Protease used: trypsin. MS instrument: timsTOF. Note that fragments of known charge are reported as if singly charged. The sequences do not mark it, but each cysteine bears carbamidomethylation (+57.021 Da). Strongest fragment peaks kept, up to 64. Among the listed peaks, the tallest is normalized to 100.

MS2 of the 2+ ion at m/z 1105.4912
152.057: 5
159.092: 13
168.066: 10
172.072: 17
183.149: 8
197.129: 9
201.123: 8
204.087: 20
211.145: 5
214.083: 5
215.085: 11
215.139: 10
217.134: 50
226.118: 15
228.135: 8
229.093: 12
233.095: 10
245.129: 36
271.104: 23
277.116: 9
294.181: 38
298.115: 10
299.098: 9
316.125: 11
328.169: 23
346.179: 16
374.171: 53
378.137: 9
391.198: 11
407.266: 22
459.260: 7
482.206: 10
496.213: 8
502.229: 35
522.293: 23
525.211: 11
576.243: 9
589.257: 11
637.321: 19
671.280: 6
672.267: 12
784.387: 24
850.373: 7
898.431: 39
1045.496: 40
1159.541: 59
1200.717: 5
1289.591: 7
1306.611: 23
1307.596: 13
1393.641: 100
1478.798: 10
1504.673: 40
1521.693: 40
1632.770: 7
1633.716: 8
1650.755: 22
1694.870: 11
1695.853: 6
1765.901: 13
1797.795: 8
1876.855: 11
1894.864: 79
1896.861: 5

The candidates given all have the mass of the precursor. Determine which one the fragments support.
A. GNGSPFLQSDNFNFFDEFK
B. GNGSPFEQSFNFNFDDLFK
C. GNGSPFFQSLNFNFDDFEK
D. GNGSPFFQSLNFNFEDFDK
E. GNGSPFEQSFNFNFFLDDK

Answer B: GNGSPFEQSFNFNFDDLFK.

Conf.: 99%
Identified fragments: b2 (172.072) | int. PF-CO (217.134) | b3 (229.093) | int. PF (245.129) | int. FE (277.116) | y2 (294.181) | b4-H2O (298.115) | b4-NH3 (299.098) | b4 (316.125) | int. PFE (374.171) | y3 (407.266) | int. PFEQ (502.229) | y4 (522.293) | int. PFEQS (589.257) | y5 (637.321) | b7-H2O (671.280) | b7-NH3 (672.267) | y6 (784.387) | y7 (898.431) | y8 (1045.496) | y9 (1159.541) | y10-NH3 (1289.591) | y10 (1306.611) | y11 (1393.641) | y12-NH3 (1504.673) | y12 (1521.693) | y13-NH3 (1633.716) | y13 (1650.755) | y15-H2O (1876.855) | y15 (1894.864)